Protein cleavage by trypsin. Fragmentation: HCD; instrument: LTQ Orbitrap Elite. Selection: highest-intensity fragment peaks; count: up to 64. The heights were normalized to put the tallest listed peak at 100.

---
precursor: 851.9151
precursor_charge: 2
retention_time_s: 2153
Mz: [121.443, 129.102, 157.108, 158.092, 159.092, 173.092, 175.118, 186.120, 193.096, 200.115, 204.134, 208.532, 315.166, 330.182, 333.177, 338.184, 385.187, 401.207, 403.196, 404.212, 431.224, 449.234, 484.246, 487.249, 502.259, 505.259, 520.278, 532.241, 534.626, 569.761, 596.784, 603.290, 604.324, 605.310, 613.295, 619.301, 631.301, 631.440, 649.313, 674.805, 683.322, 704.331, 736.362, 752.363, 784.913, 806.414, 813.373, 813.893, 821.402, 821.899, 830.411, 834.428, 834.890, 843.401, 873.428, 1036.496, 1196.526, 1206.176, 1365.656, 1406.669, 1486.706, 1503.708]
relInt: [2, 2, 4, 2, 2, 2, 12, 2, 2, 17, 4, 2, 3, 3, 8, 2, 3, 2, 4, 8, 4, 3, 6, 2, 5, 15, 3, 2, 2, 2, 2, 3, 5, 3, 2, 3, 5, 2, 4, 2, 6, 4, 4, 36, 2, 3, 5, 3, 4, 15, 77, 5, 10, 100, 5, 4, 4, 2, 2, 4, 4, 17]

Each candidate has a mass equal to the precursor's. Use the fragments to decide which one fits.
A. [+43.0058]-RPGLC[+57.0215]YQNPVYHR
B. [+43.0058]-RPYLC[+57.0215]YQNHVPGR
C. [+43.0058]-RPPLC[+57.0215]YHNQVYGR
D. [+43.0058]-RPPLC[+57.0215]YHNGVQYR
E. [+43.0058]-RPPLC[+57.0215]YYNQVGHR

Answer: D ([+43.0058]-RPPLC[+57.0215]YHNGVQYR). Ion matches (b and y): 5 for A, 8 for B, 10 for C, 15 for D and 9 for E.

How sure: probable
Fragment annotation:
157.108,y1-H2O
158.092,y1-NH3
175.118,y1
200.115,b1
338.184,y2
532.241,b8-H2O^2
569.761,b9^2
605.310,y5-NH3
619.301,b10^2
649.313,b5-H2O
674.805,b11-NH3^2
683.322,b11^2
736.362,y6
752.363,y12^2
813.373,b6-NH3
830.411,b6
843.401,p-NH3^2
873.428,y7
1036.496,y8
1196.526,y9
1365.656,b11
1406.669,y11
1486.706,y12-NH3
1503.708,y12